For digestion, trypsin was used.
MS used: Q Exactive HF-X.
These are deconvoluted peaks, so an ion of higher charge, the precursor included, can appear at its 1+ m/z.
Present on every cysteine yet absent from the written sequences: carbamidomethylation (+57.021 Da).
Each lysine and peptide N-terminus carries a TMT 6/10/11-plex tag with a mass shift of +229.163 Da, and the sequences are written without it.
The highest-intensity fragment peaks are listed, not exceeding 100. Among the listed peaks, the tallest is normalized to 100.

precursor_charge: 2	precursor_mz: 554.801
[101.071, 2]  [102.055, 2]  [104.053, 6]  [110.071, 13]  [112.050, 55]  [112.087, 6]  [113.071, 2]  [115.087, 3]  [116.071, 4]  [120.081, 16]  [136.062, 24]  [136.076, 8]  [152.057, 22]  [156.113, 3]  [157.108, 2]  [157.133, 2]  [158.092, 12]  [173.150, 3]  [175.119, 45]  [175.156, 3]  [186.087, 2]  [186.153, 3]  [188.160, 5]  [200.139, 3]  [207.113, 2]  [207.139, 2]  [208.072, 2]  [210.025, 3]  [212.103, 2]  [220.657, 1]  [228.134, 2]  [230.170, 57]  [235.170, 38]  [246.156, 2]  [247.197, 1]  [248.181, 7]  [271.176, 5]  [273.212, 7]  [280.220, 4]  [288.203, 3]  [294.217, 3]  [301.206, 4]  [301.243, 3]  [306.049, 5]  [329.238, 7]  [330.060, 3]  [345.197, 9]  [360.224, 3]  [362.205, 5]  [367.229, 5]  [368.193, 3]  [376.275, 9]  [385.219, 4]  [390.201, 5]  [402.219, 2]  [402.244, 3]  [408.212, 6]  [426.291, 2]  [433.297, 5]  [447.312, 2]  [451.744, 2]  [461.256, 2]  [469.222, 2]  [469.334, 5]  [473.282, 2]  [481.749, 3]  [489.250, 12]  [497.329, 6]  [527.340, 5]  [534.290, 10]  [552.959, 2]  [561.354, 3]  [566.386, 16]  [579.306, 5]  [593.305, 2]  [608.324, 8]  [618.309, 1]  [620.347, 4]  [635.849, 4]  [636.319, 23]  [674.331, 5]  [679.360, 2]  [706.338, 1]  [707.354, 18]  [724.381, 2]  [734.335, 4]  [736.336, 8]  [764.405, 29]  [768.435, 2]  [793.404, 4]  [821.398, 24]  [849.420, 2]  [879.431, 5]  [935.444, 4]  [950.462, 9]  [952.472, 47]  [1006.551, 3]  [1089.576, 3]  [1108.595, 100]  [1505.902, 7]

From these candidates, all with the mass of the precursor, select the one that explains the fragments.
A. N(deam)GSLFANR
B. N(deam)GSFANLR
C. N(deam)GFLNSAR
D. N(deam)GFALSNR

B. b and y ions matched in the spectrum: 6 for A, 12 for B, 5 for C and 4 for D.

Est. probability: 0.99
Identified fragments: 1108.595 [precursor], 230.170 [whole tag], 175.119 [y1], 764.405 [y7], 821.398 [b6], 636.319 [b4], 707.354 [b5], 120.081 [immonium F], 489.250 [b3], 158.092 [y1-NH3], 345.197 [b1], 608.324 [a4], 112.087 [immonium R-NH3], 271.176 [y2-NH3], 620.347 [y5], 793.404 [a6], 385.219 [y3-NH3], 402.244 [y3], 288.203 [y2], 157.108 [y1-H2O], 402.219 [b2], 461.256 [a3], 473.282 [y4], 679.360 [a5], 618.309 [b4-H2O]